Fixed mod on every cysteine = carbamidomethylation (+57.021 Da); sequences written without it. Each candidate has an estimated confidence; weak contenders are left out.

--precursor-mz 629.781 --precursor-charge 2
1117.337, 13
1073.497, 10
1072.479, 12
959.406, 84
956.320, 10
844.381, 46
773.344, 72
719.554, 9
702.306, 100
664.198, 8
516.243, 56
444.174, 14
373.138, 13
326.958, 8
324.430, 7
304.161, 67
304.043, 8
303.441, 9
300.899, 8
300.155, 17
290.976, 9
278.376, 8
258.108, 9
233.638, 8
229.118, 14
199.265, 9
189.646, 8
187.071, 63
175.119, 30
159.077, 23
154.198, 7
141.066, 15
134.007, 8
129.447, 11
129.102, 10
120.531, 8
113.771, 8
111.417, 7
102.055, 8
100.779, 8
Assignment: GEIDAAGEPDER
Probability correct: 99%
Calculated mass: 1257.5473 Da | From protein: Probable conserved Mce associated membrane protein (Rv0178, O07422) | Protein's organism: Mycobacterium tuberculosis | Observed mass: 1257.547 Da | Order taken from the database: G1-E2, G7-E8, P9-D10
Fragment matches: y(6) = 702.306; y(9) = 959.406; y(7) = 773.344; y(2) = 304.161; b(2) = 187.071; y(4) = 516.243; y(8) = 844.381; y(1) = 175.119; a(2) = 159.077; b(3) = 300.155; internal-ID = 229.118; y(10) = 1072.479; internal-DAA = 258.108; immonium E = 102.055

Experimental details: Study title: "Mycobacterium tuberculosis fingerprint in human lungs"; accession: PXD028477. The study's record names Homo sapiens and Mycobacterium tuberculosis H37Rv. Recorded for this sample: material: exhaled breath condensate; extract: total protein, trypsin digest. Enzyme: trypsin. Mass spectrometer: Q Exactive HF-X.